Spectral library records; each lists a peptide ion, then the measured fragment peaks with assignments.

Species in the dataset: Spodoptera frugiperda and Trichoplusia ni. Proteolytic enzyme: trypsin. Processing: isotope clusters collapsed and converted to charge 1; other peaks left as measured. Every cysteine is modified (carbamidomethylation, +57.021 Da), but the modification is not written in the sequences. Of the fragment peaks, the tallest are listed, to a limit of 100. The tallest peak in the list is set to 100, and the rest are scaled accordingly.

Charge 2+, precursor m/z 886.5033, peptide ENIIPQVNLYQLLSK
• 110.071	4
• 115.086	3
• 120.081	9
• 129.102	7 y1-H2O
• 130.086	4 y1-NH3
• 133.086	1
• 136.076	6 immonium Y
• 147.113	7 y1
• 157.134	4
• 169.097	1
• 169.134	1
• 175.088	3
• 175.119	6
• 183.149	3 int(IP-CO)
• 185.128	3
• 197.128	3
• 198.124	3 int(PQ-CO)
• 199.071	1
• 199.181	1
• 200.139	3 int(NI-CO)
• 201.123	3 int(LS)
• 203.084	2
• 211.144	2 int(IP)
• 214.086	1
• 216.098	2 a2
• 226.083	22 b2-H2O
• 226.118	18 int(PQ)
• 227.066	1 b2-NH3
• 228.134	6 int(NI)
• 229.118	1
• 234.144	6 y2
• 244.093	100 b2
• 259.093	4
• 292.130	3 int(YQ)
• 294.145	4
• 297.193	1
• 311.136	1
• 311.172	27
• 325.186	10 int(PQV)
• 329.181	8 a3
• 339.167	18 b3-H2O
• 347.230	4 y3
• 357.177	59 b3
• 381.139	1
• 391.199	2 int(NLY)
• 405.214	4 int(LYQ)
• 428.252	2
• 434.225	2
• 439.229	7 int(PQVN)
• 460.314	3 y4
• 489.280	1
• 519.257	2 int(NLYQ)
• 524.322	1
• 535.289	2
• 552.311	7 int(PQVNL)
• 559.320	1
• 571.345	1 y5-NH3
• 588.371	5 y5
• 602.364	3
• 632.340	3
• 643.357	1 y11-NH3++
• 672.402	1
• 698.345	1
• 715.374	3 int(PQVNLY)
• 732.395	1
• 743.422	1
• 751.438	9 y6
• 826.409	2
• 842.503	4
• 843.422	1
• 844.442	2
• 864.516	3 y7
• 915.561	1
• 928.532	1
• 939.504	3
• 956.523	8
• 978.559	7 y8
• 1030.549	1
• 1058.578	3
• 1069.605	4
• 1077.628	7 y9
• 1129.620	1
• 1156.632	1
• 1205.685	1 y10
• 1285.734	2
• 1299.579	3
• 1302.741	67 y11
• 1415.825	1 y12
Probability correct: 99%

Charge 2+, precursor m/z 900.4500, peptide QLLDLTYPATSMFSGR
• 110.071	8
• 120.081	27 immonium F
• 129.066	6
• 129.103	14
• 130.086	12
• 136.076	18 immonium Y
• 143.118	9
• 147.113	19
• 155.081	2
• 158.092	3 y1-NH3
• 159.077	3
• 169.097	3 int(PA)
• 169.134	6
• 171.113	9
• 175.119	28 y1
• 183.113	6
• 183.150	6
• 185.165	6
• 187.108	3
• 195.076	5
• 196.144	10
• 197.128	27 int(LT-H2O)
• 199.108	6
• 199.180	12 int(LL-CO)
• 200.139	3
• 201.123	10 int(LD-CO)
• 211.144	7
• 212.103	3
• 213.087	2
• 213.160	5
• 214.155	27 a2
• 215.139	8 int(LT)
• 216.097	9
• 224.139	10 b2-H2O
• 225.124	7 b2-NH3
• 227.102	11
• 227.175	16 int(LL)
• 228.134	3
• 229.118	19 int(LD)
• 241.082	5
• 242.150	19 b2
• 243.134	7
• 244.165	5
• 245.076	13
• 246.182	11
• 249.123	3
• 249.161	5
• 251.150	8
• 283.138	12
• 299.172	5
• 310.213	6
• 312.156	9
• 338.208	8 b3-NH3
• 340.187	5
• 342.202	9 int(LLD)
• 345.141	9
• 355.235	8 b3
• 356.109	5
• 357.177	7 int(PATS)
• 367.125	6
• 371.240	31
• 398.219	5
• 407.227	7
• 425.241	5
• 432.281	2
• 438.163	13
• 452.253	15 b4-H2O
• 453.235	18 b4-NH3
• 462.236	13
• 466.238	3 y4
• 470.261	8 b4
• 485.154	3
• 500.281	3
• 551.246	12
• 570.193	4
• 600.385	3
• 649.361	3
• 663.344	2
• 664.341	3
• 684.320	2 y6
• 785.362	3 y7
• 837.442	3
• 849.406	7
• 852.466	6
• 856.396	3 y8
• 919.494	21
• 936.422	5 y9-NH3
• 949.414	9
• 953.451	100 y9
• 963.525	8
• 1076.609	7
• 1116.511	38 y10
• 1189.689	5
• 1217.561	41 y11
• 1219.592	5
• 1330.651	17 y12
• 1375.762	2
• 1432.783	7
• 1445.667	13 y13
• 1558.767	7 y14
Probability correct: 99%